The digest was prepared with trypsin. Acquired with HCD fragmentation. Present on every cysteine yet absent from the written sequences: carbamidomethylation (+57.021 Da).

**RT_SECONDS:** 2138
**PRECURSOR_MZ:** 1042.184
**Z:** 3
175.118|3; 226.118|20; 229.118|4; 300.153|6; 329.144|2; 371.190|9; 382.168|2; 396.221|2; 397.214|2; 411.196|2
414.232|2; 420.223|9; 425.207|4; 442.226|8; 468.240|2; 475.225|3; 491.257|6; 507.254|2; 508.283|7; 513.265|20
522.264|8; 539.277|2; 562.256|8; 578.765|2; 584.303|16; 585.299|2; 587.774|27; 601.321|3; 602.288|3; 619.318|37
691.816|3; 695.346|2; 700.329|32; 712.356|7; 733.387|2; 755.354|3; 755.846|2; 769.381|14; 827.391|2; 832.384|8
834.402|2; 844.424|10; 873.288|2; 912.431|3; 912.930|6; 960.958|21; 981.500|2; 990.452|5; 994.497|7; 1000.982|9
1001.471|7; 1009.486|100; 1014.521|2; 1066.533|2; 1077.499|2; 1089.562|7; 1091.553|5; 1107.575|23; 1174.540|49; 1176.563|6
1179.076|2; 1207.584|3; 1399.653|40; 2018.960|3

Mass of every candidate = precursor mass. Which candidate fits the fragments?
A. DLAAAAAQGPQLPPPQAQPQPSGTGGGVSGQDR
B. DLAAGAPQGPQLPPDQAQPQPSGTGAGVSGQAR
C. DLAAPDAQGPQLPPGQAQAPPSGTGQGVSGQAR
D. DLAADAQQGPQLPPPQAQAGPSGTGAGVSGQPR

The answer is DLAAAAAQGPQLPPPQAQPQPSGTGGGVSGQDR, option A. Ion matches (b and y): 23 for A, 4 for B, 5 for C and 4 for D.

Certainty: 0.99
Fragment ions: y1 at 175.12, internal PQ at 226.12, b2 at 229.12, b3 at 300.15, b4 at 371.19, internal GPQL at 396.22, internal QGPQ at 411.20, a5 at 414.23, internal PPPQ at 420.22, b5 at 442.23, y4 at 475.23, internal PPPQA at 491.26, b6 at 513.27, internal PPQAQ at 522.26, y5 at 562.26, y13-H2O++ at 578.77, b7 at 584.30, y13++ at 587.77, internal PPPQAQ at 619.32, y15-NH3++ at 691.82, y15++ at 700.33, b8 at 712.36, y16-H2O++ at 755.35, y16-NH3++ at 755.85, b9 at 769.38, y9 at 832.38, y19++ at 912.43, y20++ at 960.96, y11 at 990.45, b11 at 994.50, y21++ at 1009.49, y12 at 1077.50, b12-H2O at 1089.56, b12 at 1107.58, y13 at 1174.54, y15 at 1399.65